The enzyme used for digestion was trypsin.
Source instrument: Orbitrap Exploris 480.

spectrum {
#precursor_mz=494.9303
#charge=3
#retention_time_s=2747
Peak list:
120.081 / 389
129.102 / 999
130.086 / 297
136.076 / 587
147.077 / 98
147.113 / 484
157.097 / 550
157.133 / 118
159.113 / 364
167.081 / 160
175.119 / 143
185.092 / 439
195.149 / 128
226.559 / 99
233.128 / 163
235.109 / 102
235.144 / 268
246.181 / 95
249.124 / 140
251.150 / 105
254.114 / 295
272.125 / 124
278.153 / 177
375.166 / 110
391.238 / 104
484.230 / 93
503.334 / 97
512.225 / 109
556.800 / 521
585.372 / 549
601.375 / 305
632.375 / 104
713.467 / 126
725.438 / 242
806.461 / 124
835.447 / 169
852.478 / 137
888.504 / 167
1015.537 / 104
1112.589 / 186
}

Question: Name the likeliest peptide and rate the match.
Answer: SPSVPYNHPILMK
Estimated probability: 0.99

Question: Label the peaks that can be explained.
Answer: y1-H2O+ at 129.102, Imm-Y at 136.076, a2+ at 157.097, y9++ at 556.800, y1+ at 147.113, b2+ at 185.092, y5+ at 601.375, y1-NH3+ at 130.086, b3-H2O+ at 254.114, y9+ at 1112.589, y2+ at 278.153, y7-NH3+ at 835.447, b2-H2O+ at 167.081, y7+ at 852.478, b3+ at 272.125, internal-PYN at 375.166, internal-PYNH at 512.225, y8+ at 1015.537, y3+ at 391.238

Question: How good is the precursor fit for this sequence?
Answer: Using the theoretical m/z of 494.9306, one obtains an error of -0.7 ppm.

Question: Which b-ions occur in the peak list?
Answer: b2 and b3.

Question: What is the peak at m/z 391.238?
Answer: The identity of the m/z 391.238 peak is y3+: the last 3 residues (LMK), charge 1+.

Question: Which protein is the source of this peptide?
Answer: UDP-N-acetylmuramoylalanine--D-glutamate ligase (murD, H9UEN3), residues 67 to 79.